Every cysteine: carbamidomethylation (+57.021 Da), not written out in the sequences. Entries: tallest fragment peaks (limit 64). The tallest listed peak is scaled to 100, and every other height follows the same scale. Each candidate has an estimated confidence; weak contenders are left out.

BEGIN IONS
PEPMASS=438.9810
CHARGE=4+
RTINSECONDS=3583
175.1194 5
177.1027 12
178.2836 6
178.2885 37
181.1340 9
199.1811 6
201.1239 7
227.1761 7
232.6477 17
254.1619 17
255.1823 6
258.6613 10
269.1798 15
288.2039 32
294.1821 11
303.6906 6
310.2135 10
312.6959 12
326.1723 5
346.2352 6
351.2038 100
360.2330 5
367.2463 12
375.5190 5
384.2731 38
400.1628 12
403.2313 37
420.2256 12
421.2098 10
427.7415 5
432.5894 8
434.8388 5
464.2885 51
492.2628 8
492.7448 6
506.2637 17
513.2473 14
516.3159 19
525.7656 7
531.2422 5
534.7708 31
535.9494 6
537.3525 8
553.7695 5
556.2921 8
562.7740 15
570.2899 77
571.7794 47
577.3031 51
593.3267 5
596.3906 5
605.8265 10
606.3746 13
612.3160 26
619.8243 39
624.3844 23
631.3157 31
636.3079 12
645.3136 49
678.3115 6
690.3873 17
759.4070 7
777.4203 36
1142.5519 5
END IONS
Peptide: FDHLVKEDTGFIGFK (confidence 99%)
Mods: none | Formula: C83H121N19O23 | Calculated monoisotopic mass: 1751.8883 Da | Error: +3.8 ppm | Explained intensity: 32% | Backbone bonds with an ion: 9 of 14 | Protein: NAD-dependent dihydropyrimidine dehydrogenase subunit PreA (preA, Q8X643) | Position in protein: 61-75 | Precursor neutral mass: 1751.895 Da | Order not shown by the fragments: D2-H3, K6-D8, T9-G10, F14-K15
Identified fragments:
* 294.18 = y(2)+
* 351.20 = y(3)+
* 464.29 = y(4)+
* 232.65 = y(4)++
* 535.95 = y(14)+++
* 400.16 = b(3)+
* 513.25 = b(4)+
* 612.32 = b(5)+
* 492.74 = b(8)++
* 1142.55 = b(10)+
* 571.78 = b(10)++
* 645.31 = b(11)++
* 562.77 = b(10)-H2O++
* 636.31 = b(11)-H2O++

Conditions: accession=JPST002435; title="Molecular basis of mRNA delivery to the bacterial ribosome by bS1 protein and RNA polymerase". The sample comes from Escherichia coli. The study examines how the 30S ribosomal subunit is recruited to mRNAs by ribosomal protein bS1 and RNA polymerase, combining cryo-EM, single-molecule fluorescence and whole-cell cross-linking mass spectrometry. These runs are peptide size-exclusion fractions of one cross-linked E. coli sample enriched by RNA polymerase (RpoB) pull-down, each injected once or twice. Recorded for this sample: fraction: peptide SEC fraction 10. Enzymatic digestion was performed using trypsin. Mass spectrometer Orbitrap Fusion Lumos, fragmentation HCD.